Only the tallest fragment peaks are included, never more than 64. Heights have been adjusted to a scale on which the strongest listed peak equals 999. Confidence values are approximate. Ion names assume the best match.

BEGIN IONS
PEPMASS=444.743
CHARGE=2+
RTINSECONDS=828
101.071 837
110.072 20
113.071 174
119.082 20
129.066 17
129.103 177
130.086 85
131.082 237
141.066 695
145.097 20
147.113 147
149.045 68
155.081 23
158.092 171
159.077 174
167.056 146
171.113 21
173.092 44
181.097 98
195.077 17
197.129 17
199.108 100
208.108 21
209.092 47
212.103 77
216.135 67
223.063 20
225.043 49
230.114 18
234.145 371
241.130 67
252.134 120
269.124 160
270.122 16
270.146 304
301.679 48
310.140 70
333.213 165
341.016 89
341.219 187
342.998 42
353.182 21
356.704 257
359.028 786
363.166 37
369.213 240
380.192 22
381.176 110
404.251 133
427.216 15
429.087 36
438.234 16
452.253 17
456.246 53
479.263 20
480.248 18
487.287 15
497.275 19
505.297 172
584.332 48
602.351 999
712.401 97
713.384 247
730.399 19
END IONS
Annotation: 602.351 = y6+; 101.071 = Imm-Q; 141.066 = b2-H2O+; 234.145 = y2+; 270.146 = int PTA; 356.704 = y7-H2O++; 713.384 = y7-NH3+; 369.213 = int PTAV; 131.082 = a2+; 129.103 = y1-H2O+; 159.077 = b2+; 505.297 = y5+; 333.213 = y3+; 269.124 = b3-H2O+; 147.113 = y1+; 404.251 = y4+; 252.134 = int PTA-H2O; 199.108 = int PT; 181.097 = int PT-H2O; 712.401 = y7-H2O+; 130.086 = y1-NH3+; 212.103 = int TQ-H2O; 216.135 = y2-H2O+; 456.246 = int PTAVS; 301.679 = y6++; 173.092 = int TA; 155.081 = int TA-H2O; 171.113 = int AV; 145.097 = int TA-CO; 230.114 = int TQ; 487.287 = y5-H2O+
Possible identities:
#1 GTQPTAVSK 0.99
Modified residues: none
Monoisotopic mass: 887.4712 Da
Matched intensity: 72%
Bond coverage: 7 of 8
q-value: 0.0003
Protein: PBP1A family penicillin-binding protein (PV946_01115, A0AAP3YC01)
Neutral mass: 887.471 Da
Stretches of unproven order: G1-T2

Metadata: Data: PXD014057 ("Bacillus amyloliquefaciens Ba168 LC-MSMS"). The specimen is from Bacillus amyloliquefaciens. The sample: strain: Ba168 (CGMCC 6462); material: culture supernatant proteins; medium: inorganic nitrogen medium (glucose, ammonium sulfate); time: 72 h; extract: ammonium sulfate precipitate, tryptic digest. The digesting enzyme was trypsin. Data acquired on Q Exactive.